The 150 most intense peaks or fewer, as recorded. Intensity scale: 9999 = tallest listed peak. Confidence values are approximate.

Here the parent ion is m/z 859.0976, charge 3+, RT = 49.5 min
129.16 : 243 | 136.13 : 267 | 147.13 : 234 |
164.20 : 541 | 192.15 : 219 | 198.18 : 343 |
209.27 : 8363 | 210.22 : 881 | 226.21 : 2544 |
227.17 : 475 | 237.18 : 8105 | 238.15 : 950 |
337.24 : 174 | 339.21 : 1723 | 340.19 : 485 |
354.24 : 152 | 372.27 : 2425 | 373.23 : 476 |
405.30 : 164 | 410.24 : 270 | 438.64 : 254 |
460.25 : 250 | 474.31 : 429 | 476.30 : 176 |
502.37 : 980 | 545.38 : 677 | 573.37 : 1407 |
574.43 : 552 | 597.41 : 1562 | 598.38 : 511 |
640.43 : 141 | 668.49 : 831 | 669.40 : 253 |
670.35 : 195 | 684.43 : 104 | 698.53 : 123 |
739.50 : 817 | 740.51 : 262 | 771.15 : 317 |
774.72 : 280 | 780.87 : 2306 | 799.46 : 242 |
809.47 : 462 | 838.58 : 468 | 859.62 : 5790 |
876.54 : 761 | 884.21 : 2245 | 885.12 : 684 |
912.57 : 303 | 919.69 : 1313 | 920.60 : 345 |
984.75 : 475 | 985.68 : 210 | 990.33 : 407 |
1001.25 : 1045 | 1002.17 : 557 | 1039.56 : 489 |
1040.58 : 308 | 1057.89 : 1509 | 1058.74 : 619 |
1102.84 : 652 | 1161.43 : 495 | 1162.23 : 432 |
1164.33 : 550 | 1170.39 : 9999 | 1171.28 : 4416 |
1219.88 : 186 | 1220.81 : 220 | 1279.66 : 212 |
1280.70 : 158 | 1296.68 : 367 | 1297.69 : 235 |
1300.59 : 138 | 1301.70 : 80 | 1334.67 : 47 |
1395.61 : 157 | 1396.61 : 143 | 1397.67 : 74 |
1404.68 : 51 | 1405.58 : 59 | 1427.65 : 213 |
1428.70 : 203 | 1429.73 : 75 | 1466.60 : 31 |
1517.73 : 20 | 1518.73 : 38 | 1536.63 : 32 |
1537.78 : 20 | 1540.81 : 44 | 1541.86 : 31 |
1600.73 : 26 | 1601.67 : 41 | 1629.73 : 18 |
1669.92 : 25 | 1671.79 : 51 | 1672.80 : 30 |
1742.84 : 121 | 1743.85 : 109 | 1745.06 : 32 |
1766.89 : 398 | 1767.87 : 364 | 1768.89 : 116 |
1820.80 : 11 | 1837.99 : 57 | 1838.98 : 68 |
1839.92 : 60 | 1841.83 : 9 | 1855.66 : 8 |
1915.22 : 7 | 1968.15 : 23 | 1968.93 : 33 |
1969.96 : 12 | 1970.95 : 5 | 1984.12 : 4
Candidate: HVPQLYAPELMQEYHAAPQPQK
Est. probability: 0.98
Mods: none; Precursor mass error: +0.8 ppm; Matched intensity: 60%; Bond coverage: 15 of 21; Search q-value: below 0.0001; Organism: Mus musculus; Order taken from the database: H1-V2, P3-Q4, P8-E9, Q12-E13, P18-Q19, P20-Q21
What each peak is: 147.13 = y1, 372.27 = y3, 597.41 = y5, 668.49 = y6, 739.50 = y7, 876.54 = y8, 1039.56 = y9, 1296.68 = y11, 1427.65 = y12, 1540.81 = y13, 771.15 = y13++, 1766.89 = y15, 884.21 = y15++, 1837.99 = y16, 919.69 = y16++, 1001.25 = y17++, 1057.89 = y18++, 1170.39 = y20++, 780.87 = y20+++, 237.18 = b2, 809.47 = b7, 990.33 = b17++, 1102.84 = b19++, 129.16 = y1-H2O, 209.27 = a2, 136.13 = immonium Y, 373.23 = y3 isotope, 598.38 = y5 isotope, 669.40 = y6 isotope, 740.51 = y7 isotope, 1040.58 = y9 isotope, 1297.69 = y11 isotope, 1428.70 = y12 isotope, 1541.86 = y13 isotope, 1767.87 = y15 isotope, 1838.98 = y16 isotope

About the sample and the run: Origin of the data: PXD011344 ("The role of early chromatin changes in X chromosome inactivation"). The origin of the sample is Mus musculus. The sample: strain: TX1072 female embryonic stem cell line or derived clone; material: embryonic stem cell nuclear extract; extract: anti-FLAG immunoprecipitation, on-bead digest. Enzymatic digestion was performed using trypsin. Instrument and fragmentation method: Orbitrap Fusion, HCD. Fragments were measured at unit resolution, so match them within 0.5 m/z.